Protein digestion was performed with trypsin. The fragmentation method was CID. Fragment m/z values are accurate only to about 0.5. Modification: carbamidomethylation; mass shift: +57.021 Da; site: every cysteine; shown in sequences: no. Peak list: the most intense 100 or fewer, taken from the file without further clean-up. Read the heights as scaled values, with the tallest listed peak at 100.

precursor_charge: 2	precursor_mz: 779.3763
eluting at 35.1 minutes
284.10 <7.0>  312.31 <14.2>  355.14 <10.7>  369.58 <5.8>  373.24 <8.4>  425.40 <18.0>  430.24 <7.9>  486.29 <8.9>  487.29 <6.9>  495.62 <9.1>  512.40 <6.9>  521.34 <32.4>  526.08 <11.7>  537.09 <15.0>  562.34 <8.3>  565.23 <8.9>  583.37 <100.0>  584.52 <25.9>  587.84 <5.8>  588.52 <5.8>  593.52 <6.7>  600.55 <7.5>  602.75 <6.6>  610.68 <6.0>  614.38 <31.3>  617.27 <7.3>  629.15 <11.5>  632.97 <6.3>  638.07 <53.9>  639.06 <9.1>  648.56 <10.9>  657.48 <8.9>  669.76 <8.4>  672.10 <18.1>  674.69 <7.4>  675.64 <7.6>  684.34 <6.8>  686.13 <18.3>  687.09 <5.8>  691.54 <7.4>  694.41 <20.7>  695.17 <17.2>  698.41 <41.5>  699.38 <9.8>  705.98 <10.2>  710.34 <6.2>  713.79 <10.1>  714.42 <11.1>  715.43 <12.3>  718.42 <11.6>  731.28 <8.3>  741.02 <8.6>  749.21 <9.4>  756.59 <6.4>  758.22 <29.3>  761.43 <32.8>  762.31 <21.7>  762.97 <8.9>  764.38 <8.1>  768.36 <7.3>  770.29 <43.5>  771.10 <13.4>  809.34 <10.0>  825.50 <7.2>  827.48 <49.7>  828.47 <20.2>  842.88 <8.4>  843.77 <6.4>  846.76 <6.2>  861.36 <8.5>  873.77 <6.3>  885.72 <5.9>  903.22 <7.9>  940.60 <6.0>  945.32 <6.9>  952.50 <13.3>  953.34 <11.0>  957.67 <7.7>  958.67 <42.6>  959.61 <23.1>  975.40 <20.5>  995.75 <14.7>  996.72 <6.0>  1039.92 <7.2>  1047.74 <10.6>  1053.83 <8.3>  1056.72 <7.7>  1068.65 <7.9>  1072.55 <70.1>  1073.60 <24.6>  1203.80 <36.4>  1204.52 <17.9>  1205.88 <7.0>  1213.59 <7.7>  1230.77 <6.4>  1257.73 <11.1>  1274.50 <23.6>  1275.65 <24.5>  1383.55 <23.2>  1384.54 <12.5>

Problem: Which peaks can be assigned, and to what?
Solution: y(2) = 312.31, y(3) = 425.40, y(5) = 583.37, y(6) = 698.41, y(7) = 827.48, y(8) = 958.67, y(9) = 1072.55, y(9)²⁺ = 537.09, y(10) = 1203.80, y(11) = 1274.50, y(11)²⁺ = 638.07, y(12)²⁺ = 694.41, b(3) = 284.10, b(4) = 355.14, b(5) = 486.29, b(6) = 600.55, b(7) = 731.28, b(9) = 975.40, b(13) = 1383.55, y(8)-H2O = 940.60, b(7)-NH3 = 714.42, b(9)-H2O = 957.67, precursor-H2O²⁺ = 770.29, y(5) M+1 = 584.52, y(6) M+1 = 699.38, y(7) M+1 = 828.47, y(8) M+1 = 959.61, y(9) M+1 = 1073.60, b(13) M+1 = 1384.54

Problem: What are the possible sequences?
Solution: GIIAMNMEDGTLHR
P(correct): 0.99
Lower-ranked matches: none in contention

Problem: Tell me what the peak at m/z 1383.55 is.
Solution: Ion b(13) is the peak at m/z 1383.55: the first 13 residues (GIIAMNMEDGTLH), charge 1+.

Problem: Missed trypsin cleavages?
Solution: There are none.